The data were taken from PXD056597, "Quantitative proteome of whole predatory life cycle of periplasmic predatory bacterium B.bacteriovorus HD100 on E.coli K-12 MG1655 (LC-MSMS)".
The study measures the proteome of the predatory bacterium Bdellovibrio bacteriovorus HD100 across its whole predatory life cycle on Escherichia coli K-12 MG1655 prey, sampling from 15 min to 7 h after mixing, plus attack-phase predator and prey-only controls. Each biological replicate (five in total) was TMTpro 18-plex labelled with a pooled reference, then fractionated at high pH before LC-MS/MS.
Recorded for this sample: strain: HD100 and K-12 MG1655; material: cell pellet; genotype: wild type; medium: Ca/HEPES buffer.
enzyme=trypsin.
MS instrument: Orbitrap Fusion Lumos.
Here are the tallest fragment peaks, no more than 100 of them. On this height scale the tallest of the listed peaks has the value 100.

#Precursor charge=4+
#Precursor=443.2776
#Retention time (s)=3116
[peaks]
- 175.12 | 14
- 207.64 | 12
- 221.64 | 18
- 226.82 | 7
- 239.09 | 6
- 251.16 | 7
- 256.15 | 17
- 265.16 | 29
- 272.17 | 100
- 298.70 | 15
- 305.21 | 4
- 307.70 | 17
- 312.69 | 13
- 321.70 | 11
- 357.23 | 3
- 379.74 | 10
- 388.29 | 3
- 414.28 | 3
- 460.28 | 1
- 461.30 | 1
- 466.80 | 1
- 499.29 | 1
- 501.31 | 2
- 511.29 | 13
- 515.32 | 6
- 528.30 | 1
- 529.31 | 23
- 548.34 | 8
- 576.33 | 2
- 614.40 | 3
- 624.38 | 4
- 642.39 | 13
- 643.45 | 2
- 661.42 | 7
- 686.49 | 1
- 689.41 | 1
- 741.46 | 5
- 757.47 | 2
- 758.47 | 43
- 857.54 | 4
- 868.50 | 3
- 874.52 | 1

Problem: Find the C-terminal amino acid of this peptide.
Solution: R (arginine).

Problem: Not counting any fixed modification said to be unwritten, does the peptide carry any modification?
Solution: Yes. Modification(s): a TMTpro tag on the N-terminus and a TMTpro tag on K7.

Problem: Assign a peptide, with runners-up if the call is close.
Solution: (+304.21)-HSLVPLK(+304.21)DPR
Confidence: very high
Close rivals: none

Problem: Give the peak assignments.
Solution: [(175.12, "y1"), (221.64, "b1(2+)"), (256.15, "b2-H2O(2+)"), (265.16, "b2(2+)"), (272.17, "y2"), (305.21, "tag ion"), (312.69, "b3-H2O(2+)"), (321.70, "b3(2+)"), (414.28, "a1"), (466.80, "y5(2+)"), (501.31, "a2"), (511.29, "b2-H2O"), (515.32, "y6(2+)"), (529.31, "b2"), (548.34, "internal K(+304.21)D"), (614.40, "a3"), (624.38, "b3-H2O"), (642.39, "b3"), (643.45, "internal PLK(+304.21)"), (661.42, "internal LK(+304.21)D"), (741.46, "b4"), (758.47, "internal PLK(+304.21)D")]

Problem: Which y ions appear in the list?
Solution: y1, y2, y5 and y6.